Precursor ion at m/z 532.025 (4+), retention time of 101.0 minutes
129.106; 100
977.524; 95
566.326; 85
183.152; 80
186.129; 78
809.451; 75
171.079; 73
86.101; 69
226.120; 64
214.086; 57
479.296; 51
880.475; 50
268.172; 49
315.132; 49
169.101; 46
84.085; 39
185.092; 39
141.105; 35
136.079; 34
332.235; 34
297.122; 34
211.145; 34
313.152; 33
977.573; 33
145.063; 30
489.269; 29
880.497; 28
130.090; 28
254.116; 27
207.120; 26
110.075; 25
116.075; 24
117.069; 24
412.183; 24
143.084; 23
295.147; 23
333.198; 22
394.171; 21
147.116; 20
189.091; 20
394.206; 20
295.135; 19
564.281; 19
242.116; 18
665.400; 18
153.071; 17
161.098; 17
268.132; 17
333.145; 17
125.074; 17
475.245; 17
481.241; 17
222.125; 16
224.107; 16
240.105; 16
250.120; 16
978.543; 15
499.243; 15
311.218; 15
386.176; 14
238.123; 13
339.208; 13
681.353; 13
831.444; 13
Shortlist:
  SGSTPLGASTSTTPAGSVSFGKK | 90%
Monoisotopic mass: 2124.0699 Da
Matched intensity: 35%
Bonds covered: 10 of 22
Peak assignments:
y1 +K	147.116
y3 +GK	332.235
y4 +F	479.296
y5 +S	566.326
y6 +V	665.400
y6²⁺	333.198
y8 +GS	809.451
y9 +A	880.497
y10 +P	977.524
y10²⁺	489.269
b2 +SG	145.063
b4 +ST	333.145
b3-H2O	214.086
b4-H2O	315.132
b5-H2O	412.183
internal-PAG	226.120
internal-PAGS	313.152

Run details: The sample: organism: Helicobacter pylori. Digested with trypsin.